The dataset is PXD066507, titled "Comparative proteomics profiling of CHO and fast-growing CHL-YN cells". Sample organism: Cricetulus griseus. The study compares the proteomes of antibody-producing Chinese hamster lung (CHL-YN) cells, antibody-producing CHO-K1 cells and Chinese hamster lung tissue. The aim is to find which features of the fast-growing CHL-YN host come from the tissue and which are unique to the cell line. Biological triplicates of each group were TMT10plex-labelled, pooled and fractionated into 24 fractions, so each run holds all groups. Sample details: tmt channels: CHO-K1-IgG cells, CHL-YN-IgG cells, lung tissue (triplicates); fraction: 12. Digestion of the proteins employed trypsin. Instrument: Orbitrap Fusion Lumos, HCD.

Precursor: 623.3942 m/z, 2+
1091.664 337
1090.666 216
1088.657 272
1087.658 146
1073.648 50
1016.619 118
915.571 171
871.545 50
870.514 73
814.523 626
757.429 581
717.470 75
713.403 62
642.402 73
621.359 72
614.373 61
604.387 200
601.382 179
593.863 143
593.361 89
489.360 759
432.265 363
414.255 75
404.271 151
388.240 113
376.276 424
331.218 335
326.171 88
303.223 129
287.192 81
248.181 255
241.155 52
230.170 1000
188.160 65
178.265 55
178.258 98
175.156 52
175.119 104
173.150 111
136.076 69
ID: (tmt)-TTPLDLK(tmt)
ID confidence: 0.99
PTMs: a TMT 6/10/11-plex tag on the N-terminus and a TMT 6/10/11-plex tag on K7; Chemical formula: C51[13C]8H102N10[15N]2O16; Precursor error: -0.6 ppm; Intensity explained: 64%; Cleavages seen: 6 of 6; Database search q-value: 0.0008; Observed mass: 1244.774 Da; Order not shown by the fragments: none
Assigned peaks:
1091.664 337 "n/a"
1090.666 216 "n/a"
1088.657 272 "n/a"
1087.658 146 "n/a"
1073.648 50 "n/a"
1016.619 118 "n/a"
915.571 171 "y6"
871.545 50 "n/a"
870.514 73 "b6"
814.523 626 "y5"
757.429 581 "b5"
717.470 75 "y4"
713.403 62 "n/a"
642.402 73 "b4"
621.359 72 "n/a"
614.373 61 "n/a"
604.387 200 "y3"
601.382 179 "n/a"
593.863 143 "n/a"
593.361 89 "n/a"
489.360 759 "y2"
432.265 363 "b2"
414.255 75 "b2-H2O"
404.271 151 "a2"
388.240 113 "n/a"
376.276 424 "y1"
331.218 335 "b1"
326.171 88 "int PLD"
303.223 129 "a1"
287.192 81 "n/a"
248.181 255 "n/a"
241.155 52 "n/a"
230.170 1000 "cleaved tag"
188.160 65 "n/a"
178.265 55 "n/a"
178.258 98 "n/a"
175.156 52 "n/a"
175.119 104 "n/a"
173.150 111 "n/a"
136.076 69 "n/a"